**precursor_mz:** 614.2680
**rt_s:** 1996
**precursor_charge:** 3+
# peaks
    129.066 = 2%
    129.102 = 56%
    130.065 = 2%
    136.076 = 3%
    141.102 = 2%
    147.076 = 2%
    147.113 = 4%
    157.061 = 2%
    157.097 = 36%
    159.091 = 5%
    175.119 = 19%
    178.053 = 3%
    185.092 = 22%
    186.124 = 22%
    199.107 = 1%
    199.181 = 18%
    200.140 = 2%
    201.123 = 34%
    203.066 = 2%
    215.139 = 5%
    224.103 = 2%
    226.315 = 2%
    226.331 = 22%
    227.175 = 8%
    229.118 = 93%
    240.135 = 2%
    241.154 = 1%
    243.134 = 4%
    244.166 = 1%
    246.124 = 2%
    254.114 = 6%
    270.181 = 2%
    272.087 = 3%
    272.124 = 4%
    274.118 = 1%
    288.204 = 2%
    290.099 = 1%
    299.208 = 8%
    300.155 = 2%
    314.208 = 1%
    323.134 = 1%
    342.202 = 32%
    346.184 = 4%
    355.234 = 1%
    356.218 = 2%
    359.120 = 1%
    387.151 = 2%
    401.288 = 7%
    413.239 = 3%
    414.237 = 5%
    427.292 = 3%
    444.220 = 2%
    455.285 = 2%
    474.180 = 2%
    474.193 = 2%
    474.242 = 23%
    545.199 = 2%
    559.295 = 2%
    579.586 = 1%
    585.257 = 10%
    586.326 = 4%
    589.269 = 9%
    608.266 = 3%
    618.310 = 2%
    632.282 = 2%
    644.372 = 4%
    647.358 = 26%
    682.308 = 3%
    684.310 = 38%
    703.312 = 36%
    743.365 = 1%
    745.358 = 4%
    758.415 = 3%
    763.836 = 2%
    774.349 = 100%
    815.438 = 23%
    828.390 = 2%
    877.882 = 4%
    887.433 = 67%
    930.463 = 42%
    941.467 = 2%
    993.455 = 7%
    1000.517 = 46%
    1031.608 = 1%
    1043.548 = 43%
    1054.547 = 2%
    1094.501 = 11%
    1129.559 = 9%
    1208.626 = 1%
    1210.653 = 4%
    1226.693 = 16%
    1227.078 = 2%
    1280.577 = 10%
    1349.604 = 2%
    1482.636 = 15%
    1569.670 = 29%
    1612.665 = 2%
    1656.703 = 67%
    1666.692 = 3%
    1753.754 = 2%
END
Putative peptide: SPSSDSWTC[Carbamidomethyl]ADASTGRR
Assignment confidence: confident
Alternatives: none found
Chemical formula: C72H113N25O30S
Calculated monoisotopic mass: 1839.7806 Da
Explained intensity: 28%
Bond coverage: 10 of 16
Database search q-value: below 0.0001
Protein: ADP-ribosylation factor GTPase-activating protein 1 (Arfgap1, Q62848)
Position in protein: 342-358
Organism: Rattus norvegicus
Precursor neutral mass: 1839.782 Da
Assigned peaks:
1656.703 y15
684.310 y12^2
157.097 a2
1569.670 y14
647.358 y6
185.092 b2
175.119 y1
1482.636 y13
1094.501 y10
1280.577 y11
585.257 y16^3
993.455 y9
254.114 b3-H2O
159.091 immonium W
272.124 b3
745.358 y7-NH3
608.266 parent-H2O^3
272.087 int SSD-H2O
1349.604 y12-H2O
387.151 int PSSD
474.180 b5
632.282 y11-NH3^2
1753.754 y16
559.295 y5-NH3
290.099 int SSD
Likely co-fragmented peptide: GKLDGNQDLIR/2 at m/z 614.84, with b2 186.124, y2 288.204, b3 299.208, y3 401.288, b4 414.237, y5 644.372, y6 758.415, y7 815.438, b8 828.390, y8 930.463, b9 941.467, y9 1043.548, b10 1054.547

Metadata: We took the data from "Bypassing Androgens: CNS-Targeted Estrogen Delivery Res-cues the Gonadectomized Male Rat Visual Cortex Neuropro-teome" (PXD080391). The sample was sourced from Rattus norvegicus. Proteolysis was carried out with trypsin. Measured on Orbitrap Exploris 480.